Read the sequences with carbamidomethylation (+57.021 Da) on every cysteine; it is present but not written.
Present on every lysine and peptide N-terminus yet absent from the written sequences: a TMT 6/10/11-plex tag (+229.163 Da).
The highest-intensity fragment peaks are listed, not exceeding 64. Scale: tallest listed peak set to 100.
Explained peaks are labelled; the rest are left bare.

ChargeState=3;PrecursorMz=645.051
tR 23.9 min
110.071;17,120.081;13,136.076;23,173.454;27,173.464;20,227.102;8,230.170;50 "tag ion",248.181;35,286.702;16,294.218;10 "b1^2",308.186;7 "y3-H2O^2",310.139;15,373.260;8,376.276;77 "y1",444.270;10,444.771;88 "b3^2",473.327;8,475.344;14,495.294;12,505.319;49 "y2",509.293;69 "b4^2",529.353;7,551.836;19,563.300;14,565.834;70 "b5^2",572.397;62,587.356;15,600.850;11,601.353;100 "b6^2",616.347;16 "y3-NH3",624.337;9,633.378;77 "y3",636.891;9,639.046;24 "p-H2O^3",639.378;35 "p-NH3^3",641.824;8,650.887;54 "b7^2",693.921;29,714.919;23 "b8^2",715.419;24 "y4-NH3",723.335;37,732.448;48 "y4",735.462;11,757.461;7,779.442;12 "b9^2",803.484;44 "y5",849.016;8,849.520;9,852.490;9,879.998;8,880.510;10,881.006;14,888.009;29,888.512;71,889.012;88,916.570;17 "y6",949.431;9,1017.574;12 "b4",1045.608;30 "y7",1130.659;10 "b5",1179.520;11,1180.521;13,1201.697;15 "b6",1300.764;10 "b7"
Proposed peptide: KWDELAVQEK
Certainty: 99%
Modified residues: only the fixed ones
Theoretical neutral mass: 1932.1289 Da
Explained intensity: 57%
Cleavages seen: 8 of 9
From protein: Cilia- and flagella-associated protein 157 (CFAP157, Q5JU67)
Location: 58-67
Taxon: Homo sapiens
Stretches of unproven order: W2-D3

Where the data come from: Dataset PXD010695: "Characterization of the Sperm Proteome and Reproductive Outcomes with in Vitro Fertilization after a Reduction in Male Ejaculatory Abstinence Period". The sample was taken from Homo sapiens. Protease: trypsin. For these measurements the instrument was Orbitrap Fusion and fragmentation was done by HCD.